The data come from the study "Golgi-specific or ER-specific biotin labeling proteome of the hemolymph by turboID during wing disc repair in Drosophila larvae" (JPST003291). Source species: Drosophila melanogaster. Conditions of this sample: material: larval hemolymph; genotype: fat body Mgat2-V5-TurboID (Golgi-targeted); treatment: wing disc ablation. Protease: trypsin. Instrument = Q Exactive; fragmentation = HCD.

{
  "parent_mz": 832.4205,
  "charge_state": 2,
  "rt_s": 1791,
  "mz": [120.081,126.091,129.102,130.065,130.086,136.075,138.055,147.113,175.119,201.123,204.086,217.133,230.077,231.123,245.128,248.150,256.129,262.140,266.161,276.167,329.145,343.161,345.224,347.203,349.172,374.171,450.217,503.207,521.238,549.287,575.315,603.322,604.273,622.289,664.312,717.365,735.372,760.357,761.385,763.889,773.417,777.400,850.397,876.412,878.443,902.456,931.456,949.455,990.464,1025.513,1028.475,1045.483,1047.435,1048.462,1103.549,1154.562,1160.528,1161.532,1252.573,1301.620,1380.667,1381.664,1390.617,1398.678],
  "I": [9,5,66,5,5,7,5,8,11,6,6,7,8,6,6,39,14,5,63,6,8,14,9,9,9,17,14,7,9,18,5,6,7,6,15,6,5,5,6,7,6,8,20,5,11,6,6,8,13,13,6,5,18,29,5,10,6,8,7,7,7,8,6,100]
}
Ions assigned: y1 = 147.113, y2 = 262.140, y3 = 349.172, y4 = 450.217, y5 = 549.287, y6 = 664.312, y7 = 777.400, y8 = 878.443, y9 = 1025.513, y10 = 1154.562, y11 = 1301.620, y12 = 1398.678, y13²⁺ = 763.889, b2 = 266.161, y1-H2O = 129.102, y1-NH3 = 130.086, y12-H2O = 1380.667, y12-NH3 = 1381.664, b2-H2O = 248.150, internal VT = 201.123, internal PF-CO = 217.133, internal PF = 245.128, internal PFE = 374.171, internal PFEF = 521.238, internal PFEFT = 622.289, internal PFEFTL = 735.372, Imm-F = 120.081
Proposed peptides: {"HKPFEFTLDVTSDK": 0.99}
Modified residues: none | Elemental formula: C76H114N18O24 | Precursor mass error: +0.7 ppm | Backbone bonds with an ion: 13 of 13 | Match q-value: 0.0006 | Protein match: Larval serum protein 2 (Lsp2, Q24388) | Position in protein: 504-517 | Organism: Drosophila melanogaster